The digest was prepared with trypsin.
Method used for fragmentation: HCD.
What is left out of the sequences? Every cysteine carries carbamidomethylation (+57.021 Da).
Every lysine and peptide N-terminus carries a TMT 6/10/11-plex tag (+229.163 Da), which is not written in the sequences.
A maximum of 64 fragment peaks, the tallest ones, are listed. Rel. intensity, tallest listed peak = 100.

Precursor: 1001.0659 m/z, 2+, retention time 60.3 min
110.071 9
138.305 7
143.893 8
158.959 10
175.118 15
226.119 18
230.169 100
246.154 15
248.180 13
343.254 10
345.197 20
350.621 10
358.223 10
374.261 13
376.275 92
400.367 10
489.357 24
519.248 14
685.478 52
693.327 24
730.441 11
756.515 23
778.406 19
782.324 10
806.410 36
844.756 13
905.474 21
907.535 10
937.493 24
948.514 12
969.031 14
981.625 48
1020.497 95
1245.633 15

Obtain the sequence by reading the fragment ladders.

With m/z 1001.0659 and charge 2+, the precursor has a neutral mass of 2000.117 Da.

Here is the y series, read from the C-terminus and starting from water plus a proton (19.018):
y1 376.275: +357.257 = K(+229.16)
y2 489.357: +113.082 = L/I
y4 685.478: +196.121 = a gap that could be P + V
y5 756.515: +71.037 = A
y7 981.625: +225.110 = a gap that could be P + Q
Last y -> MH+ (whole peptide): 1019.50 = unidentified residues

b-ion series, N-terminus onward, starting at 1.007 (a proton):
b1 345.197: +344.190 = D with the terminal +229.16
b ion 693.327: +348.130 = unidentified residues
b ion 806.410: +113.083 = L/I
b ion 905.474: +99.064 = V
b ion 1020.497: +115.023 = D

The steps fix D[348.130 Da]LVD[225.110 Da]A[196.121 Da]LK, where a mass stands for residues that they leave open. I and L are not distinguished.

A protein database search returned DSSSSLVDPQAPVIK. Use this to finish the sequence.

- SSSS: calculated 348.128, observed 348.130
- PQ: calculated 225.111, observed 225.110
- PV: calculated 196.121, observed 196.121
The peptide's calculated mass is 2000.120 Da.

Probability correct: 99%
Identified fragments: 226.119 is int. PQ; 230.169 is tag ion; 345.197 is b1; 376.275 is y1; 489.357 is y2; 685.478 is y4; 693.327 is b5; 756.515 is y5; 778.406 is a6; 806.410 is b6; 905.474 is b7; 981.625 is y7; 1020.497 is b8; 1245.633 is b10